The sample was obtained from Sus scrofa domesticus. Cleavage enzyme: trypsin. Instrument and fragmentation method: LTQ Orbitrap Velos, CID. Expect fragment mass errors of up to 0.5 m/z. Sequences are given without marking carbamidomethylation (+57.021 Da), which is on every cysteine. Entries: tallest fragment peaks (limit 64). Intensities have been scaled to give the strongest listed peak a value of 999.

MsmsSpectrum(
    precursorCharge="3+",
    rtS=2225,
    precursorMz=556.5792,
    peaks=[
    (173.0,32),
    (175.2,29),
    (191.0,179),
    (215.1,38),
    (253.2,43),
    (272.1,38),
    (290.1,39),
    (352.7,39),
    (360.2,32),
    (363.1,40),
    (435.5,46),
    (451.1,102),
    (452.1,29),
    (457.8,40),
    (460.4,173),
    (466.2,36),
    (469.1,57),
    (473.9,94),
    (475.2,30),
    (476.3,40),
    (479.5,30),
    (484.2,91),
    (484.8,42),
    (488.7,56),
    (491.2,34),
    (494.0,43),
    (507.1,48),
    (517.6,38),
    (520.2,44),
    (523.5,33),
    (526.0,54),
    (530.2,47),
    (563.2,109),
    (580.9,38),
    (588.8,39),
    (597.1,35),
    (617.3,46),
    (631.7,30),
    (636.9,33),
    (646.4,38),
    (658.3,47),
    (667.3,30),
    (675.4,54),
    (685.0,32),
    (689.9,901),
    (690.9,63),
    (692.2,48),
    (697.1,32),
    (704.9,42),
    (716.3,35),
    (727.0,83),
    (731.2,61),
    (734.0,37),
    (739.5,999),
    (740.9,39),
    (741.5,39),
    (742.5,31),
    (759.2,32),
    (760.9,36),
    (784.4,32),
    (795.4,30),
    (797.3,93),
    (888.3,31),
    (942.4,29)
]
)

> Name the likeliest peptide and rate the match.
HHCQGKDLTDWVDG (confidence 0.99)

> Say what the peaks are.
- y2+, 191.0
- y3-H2O+, 272.1
- y3+, 290.1
- b11+++, 460.4
- y4+, 476.3
- b4+, 563.2
- y11++, 617.3
- b11++, 689.9
- y6+, 692.2
- b12++, 739.5
- b13++, 797.3

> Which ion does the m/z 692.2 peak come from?
Ion y6+ is the peak at m/z 692.2: the last 6 residues (TDWVDG), charge 1+.

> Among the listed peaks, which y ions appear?
y2, y3, y4, y6 and y11.

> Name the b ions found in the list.
b4, b11, b12 and b13.